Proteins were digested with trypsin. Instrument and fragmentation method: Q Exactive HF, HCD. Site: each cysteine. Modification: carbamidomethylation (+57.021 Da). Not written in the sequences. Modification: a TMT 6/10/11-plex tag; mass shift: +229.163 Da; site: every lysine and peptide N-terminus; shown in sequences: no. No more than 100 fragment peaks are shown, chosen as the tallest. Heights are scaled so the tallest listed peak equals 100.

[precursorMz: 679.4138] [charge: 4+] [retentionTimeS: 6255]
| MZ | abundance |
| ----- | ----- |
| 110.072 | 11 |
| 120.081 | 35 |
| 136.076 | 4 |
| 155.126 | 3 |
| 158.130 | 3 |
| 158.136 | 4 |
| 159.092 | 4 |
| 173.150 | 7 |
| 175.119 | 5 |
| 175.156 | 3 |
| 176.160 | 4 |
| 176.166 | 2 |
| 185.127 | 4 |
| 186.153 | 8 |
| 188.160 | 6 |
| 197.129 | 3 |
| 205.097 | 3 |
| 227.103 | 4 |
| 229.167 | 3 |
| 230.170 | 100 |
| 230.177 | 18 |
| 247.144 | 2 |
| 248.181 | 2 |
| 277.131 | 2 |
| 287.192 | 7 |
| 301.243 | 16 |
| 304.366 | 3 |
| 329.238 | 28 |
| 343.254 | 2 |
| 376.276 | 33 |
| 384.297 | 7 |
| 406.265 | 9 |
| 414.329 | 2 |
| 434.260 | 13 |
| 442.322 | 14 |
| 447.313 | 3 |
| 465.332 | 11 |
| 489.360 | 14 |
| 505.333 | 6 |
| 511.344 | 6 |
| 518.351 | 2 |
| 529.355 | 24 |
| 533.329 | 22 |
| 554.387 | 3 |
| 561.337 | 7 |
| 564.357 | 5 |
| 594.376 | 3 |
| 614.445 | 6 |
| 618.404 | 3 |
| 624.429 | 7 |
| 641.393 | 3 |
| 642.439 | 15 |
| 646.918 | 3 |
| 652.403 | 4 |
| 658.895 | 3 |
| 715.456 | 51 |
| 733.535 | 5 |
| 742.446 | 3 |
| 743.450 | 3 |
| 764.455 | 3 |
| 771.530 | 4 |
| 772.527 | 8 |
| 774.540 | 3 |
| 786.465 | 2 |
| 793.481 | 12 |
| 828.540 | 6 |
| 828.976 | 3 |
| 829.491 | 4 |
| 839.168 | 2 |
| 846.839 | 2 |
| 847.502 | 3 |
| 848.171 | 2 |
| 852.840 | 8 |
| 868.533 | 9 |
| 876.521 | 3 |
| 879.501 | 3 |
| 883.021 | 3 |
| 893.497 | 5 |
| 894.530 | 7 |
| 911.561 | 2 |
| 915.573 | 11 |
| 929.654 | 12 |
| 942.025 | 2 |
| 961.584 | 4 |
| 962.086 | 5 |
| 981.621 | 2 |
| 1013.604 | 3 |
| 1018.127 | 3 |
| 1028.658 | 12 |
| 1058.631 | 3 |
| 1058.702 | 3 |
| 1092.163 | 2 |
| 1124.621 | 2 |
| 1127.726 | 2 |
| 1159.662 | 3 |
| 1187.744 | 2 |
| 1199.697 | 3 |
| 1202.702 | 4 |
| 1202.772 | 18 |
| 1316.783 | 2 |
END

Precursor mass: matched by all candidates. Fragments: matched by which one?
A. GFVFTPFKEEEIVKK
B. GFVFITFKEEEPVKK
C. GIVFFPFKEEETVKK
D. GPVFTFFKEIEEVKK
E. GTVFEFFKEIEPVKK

Answer: B
The number of matched b and y ions is 7 for A, 21 for B, 7 for C, 4 for D and 10 for E.

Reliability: 0.99
Labelled peaks: imm. F = 120.081, tag ion = 230.170, b1 = 287.192, y1 = 376.276, a2 = 406.265, b2 = 434.260, y4++ = 465.332, a3 = 505.333, b3 = 533.329, PVK internal = 554.387, y6++ = 594.376, y10+++ = 641.393, y7++ = 658.895, y2 = 733.535, b9++ = 764.455, b5 = 793.481, b10++ = 828.976, b6-H2O = 876.521, b11++ = 893.497, b6 = 894.530, y4 = 929.654, b12++ = 942.025, y10++ = 961.584, y10++ 13C = 962.086, y11++ = 1018.127, y5 = 1058.702, y6 = 1187.744, y7 = 1316.783